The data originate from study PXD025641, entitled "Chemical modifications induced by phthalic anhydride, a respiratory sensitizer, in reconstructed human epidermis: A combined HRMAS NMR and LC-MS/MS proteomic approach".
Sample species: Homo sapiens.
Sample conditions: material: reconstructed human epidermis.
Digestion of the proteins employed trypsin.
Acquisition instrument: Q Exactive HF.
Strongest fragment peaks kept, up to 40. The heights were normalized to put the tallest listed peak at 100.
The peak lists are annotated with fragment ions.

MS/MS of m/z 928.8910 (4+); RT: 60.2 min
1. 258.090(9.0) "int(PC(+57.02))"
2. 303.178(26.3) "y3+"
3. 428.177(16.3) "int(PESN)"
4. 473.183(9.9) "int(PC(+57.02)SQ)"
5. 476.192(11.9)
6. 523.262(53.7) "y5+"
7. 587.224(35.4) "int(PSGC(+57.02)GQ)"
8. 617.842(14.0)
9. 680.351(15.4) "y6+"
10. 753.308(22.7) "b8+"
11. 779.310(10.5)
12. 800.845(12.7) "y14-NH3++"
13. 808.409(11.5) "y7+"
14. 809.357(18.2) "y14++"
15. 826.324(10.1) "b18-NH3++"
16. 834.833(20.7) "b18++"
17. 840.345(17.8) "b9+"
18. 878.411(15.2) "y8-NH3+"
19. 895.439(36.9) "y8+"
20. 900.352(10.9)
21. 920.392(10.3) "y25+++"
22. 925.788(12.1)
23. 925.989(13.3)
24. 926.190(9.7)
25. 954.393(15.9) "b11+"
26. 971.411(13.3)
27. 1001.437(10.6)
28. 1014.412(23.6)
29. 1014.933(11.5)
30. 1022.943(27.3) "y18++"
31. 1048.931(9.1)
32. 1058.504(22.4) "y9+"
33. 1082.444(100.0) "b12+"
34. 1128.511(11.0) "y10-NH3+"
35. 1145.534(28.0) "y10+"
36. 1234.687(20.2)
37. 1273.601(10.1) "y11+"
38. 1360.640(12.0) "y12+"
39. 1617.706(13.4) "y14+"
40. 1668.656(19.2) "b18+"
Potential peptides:
1. GGQGHGC(+57.02)VSGGQPSGC(+57.02)GQPESNPC(+57.02)SQSYSQR(+0.98)GYGAR [tentative, 40%]
2. something unlisted [tentative, 60%]